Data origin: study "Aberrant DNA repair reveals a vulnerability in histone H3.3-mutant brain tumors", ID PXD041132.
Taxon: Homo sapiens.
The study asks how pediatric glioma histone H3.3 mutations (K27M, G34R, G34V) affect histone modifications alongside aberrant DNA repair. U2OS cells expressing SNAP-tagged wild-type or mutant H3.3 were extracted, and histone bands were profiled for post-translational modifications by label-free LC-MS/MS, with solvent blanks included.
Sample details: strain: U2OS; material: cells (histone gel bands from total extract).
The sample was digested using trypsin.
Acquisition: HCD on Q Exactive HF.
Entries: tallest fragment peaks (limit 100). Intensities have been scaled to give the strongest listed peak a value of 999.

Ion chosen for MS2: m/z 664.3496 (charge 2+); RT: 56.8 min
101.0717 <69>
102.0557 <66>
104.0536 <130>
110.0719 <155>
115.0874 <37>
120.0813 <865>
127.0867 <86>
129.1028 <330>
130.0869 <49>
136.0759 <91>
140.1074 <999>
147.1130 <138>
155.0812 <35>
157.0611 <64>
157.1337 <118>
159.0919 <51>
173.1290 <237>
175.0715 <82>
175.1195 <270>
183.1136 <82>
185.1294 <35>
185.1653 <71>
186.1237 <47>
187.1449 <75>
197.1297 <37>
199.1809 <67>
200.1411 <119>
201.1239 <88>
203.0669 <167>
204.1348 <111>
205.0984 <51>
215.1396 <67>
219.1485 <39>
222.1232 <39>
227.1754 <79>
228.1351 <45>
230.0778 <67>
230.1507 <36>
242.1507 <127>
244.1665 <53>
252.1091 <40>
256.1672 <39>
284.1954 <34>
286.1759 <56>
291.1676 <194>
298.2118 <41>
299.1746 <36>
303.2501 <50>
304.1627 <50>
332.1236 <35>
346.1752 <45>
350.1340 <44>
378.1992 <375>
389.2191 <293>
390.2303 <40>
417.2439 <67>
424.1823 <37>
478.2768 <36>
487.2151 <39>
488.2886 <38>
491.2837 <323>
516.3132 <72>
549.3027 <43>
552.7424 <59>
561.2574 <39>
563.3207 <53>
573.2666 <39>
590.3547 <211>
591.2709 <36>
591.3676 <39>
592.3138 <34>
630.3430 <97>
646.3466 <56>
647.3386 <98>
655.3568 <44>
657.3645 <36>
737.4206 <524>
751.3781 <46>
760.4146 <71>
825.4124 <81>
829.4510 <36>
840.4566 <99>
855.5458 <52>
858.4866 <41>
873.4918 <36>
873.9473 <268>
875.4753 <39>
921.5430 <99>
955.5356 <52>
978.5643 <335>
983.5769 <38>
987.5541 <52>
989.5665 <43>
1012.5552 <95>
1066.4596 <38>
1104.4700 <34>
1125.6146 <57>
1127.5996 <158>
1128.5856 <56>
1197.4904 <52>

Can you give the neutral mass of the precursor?
(m/z − 1.00728) × 2 = 1326.685 Da.

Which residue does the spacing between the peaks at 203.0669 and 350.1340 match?
A gap of 147.0671 fits phenylalanine (F), residue mass 147.0684.

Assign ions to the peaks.
- 147.11: y(1) +K
- 204.13: y(2) +G
- 291.17: y(3) +S
- 378.20: y(4) +S
- 491.28: y(5) +L
- 590.35: y(6) +V
- 737.42: y(7) +F
- 921.54: y(8) +K(prop)
- 978.56: y(9) +G
- 563.32: y(10)++ +F
- 203.07: b(2) +SD
- 350.13: b(3) +F
- 129.10: y(1)-H2O
- 130.09: y(1)-NH3
- 186.12: y(2)-H2O
- 332.12: b(3)-H2O
- 573.27: b(5)-H2O
- 175.07: a(2)
- 389.22: internal FGK(prop)
- 488.29: internal GK(prop)FV
- 120.08: immonium F

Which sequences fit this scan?
SDFGK(prop)FVLSSGK
Assignment confidence: high

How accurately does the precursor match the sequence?
The theoretical m/z is 664.3483, which gives an error of +2.0 ppm.